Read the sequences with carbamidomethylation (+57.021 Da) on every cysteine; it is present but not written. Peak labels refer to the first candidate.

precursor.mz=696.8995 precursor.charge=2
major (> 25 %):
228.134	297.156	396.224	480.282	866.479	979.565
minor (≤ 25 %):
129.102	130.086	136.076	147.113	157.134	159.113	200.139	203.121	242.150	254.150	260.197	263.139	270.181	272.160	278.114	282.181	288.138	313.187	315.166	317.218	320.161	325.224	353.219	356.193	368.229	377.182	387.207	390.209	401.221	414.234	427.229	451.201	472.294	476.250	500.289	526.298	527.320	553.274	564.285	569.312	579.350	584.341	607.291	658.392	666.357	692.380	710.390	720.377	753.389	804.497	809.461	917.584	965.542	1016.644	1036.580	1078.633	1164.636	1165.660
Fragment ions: 129.102 [y1-H2O], 130.086 [y1-NH3], 136.076 [imm(Y)], 147.113 [y1], 200.139 [a2], 228.134 [b2], 260.197 [y2], 263.139 [VY internal], 270.181 [VLG internal], 288.138 [GVM internal], 297.156 [b3-H2O], 315.166 [b3], 317.218 [y3], 320.161 [VYG internal], 387.207 [GVMV internal], 396.224 [b4-H2O], 401.221 [LGVM internal], 414.234 [b4], 451.201 [MVYG internal], 480.282 [y4], 527.320 [b5], 579.350 [y5], 584.341 [b6], 710.390 [y6], 809.461 [y7], 866.479 [y8], 979.565 [y9], 1078.633 [y10], 1165.660 [y11]
ID: [+43.0058]-ALSVLGVMVYGIK
Conf.: very strong
Other contenders: none
PTMs: carbamylation on the N-terminus
Theoretical neutral mass: 1391.7847 Da
Error: -0.2 ppm
Intensity explained: 70%
Cleavages seen: 11 of 12
Protein match: ATP synthase peripheral stalk subunit b, mitochondrial (ATP5PB, P24539)
Location: 102-114
Species: Homo sapiens
Observed mass: 1391.784 Da

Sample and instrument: Sample organism: Homo sapiens. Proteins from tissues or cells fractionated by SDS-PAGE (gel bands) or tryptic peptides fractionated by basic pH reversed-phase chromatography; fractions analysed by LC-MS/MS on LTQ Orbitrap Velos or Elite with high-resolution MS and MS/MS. Experimental condition: clinical group: histologically normal; time: adult; material: monocytes; extract: basic reversed-phase peptide fractionation; method: basic reversed-phase fractionation, LTQ Orbitrap Elite; fraction: 07. Precursor fragmentation: HCD.